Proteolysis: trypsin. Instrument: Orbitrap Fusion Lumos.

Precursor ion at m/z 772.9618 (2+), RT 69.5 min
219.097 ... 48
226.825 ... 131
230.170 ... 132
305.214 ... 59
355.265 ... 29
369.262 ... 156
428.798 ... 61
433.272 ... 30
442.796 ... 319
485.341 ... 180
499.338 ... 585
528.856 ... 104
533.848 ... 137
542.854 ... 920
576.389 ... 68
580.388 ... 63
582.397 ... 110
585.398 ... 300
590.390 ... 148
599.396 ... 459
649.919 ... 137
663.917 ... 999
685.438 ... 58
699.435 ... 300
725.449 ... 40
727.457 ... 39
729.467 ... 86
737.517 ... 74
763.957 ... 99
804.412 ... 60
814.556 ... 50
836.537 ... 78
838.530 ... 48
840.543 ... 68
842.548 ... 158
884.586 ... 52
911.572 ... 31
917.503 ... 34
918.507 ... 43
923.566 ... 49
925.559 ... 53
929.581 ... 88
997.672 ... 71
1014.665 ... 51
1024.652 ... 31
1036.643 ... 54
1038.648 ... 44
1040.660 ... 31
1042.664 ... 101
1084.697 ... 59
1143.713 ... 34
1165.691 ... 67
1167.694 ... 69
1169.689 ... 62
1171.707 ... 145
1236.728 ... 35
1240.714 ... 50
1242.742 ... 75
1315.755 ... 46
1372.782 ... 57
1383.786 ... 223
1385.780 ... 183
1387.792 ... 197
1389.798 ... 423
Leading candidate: (tmtpro)-K(tmtpro)FISIEAE, probability 98%
Modifications: a TMTpro tag on the N-terminus and a TMTpro tag on K1
Elemental formula: C59[13C]14H119N11[15N]4O20
Monoisotopic mass: 1543.9107 Da
Precursor mass error: -1.1 ppm
Explained intensity: 39%
Cleavages seen: 7 of 7
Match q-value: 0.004
Measured neutral mass: 1543.909 Da
Order not fixed by the main ion series: none
Interpreted peaks: 219.097 [y2]; 305.214 [tag ion]; 533.848 [b4-H2O^2]; 542.854 [b4^2]; 590.390 [b5-H2O^2]; 599.396 [b5^2]; 663.917 [b6^2]; 699.435 [b7^2]; 737.517 [b1]; 763.957 [p-H2O^2]; 884.586 [b2]; 997.672 [b3]; 1084.697 [b4]